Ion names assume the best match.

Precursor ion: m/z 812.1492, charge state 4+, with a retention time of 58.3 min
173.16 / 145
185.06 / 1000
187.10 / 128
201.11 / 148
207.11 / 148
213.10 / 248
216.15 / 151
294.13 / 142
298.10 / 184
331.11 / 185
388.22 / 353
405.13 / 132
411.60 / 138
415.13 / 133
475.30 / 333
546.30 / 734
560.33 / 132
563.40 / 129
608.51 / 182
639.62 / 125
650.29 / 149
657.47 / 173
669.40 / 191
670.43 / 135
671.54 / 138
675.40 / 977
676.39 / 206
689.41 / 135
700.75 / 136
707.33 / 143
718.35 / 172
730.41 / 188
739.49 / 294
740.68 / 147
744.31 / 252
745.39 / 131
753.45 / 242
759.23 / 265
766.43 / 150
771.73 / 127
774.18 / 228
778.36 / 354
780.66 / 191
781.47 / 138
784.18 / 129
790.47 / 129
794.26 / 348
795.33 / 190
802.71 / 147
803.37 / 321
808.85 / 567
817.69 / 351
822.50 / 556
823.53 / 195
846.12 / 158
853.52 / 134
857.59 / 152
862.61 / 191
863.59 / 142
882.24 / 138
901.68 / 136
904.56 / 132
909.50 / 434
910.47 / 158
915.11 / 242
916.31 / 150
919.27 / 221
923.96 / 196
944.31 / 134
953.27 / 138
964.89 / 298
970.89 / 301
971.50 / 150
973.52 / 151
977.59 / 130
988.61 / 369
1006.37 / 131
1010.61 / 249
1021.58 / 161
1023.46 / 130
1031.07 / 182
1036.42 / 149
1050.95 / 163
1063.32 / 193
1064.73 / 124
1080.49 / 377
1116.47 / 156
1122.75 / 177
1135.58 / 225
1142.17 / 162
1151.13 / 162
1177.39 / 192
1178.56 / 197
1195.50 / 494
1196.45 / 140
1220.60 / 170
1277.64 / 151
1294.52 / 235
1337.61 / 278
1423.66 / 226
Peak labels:
* 331.11 = y3 +PSK
* 388.22 = y4 +G
* 475.30 = y5 +S
* 546.30 = y6 +A
* 675.40 = y7 +E
* 822.50 = y8 +F
* 909.50 = y9 +S
* 1023.46 = y10 +N
* 1080.49 = y11 +G
* 1195.50 = y12 +D
* 1294.52 = y13 +V
* 1423.66 = y14 +E
* 1135.58 = y22++
* 213.10 = b2 +LV
* 862.61 = b16++
* 216.15 = y2-H2O
* 185.06 = a2
* 676.39 = y7 isotope
* 823.53 = y8 isotope
* 910.47 = y9 isotope
* 1196.45 = y12 isotope
Proposed sequence: LVSQTGPVH[Carbamidomethyl]APIFTMSVEVDGNSFEASGPSK
Confidence: outside chance, 15%
Other possibilities: LVSQTGPVHAPIFTM[Carbamidomethyl]SVEVDGNSFEASGPSK [outside chance, 10%]
Positional isomers that this scan does not fully resolve.
Neutral mass: 3244.568 Da

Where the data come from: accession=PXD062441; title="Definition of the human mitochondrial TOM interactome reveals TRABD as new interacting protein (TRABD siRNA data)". organism=Homo sapiens. The digest was prepared with trypsin. Spectra were acquired by HCD fragmentation; the instrument was Orbitrap Ascend. Fragment masses are of low resolution, good to about 0.5 m/z.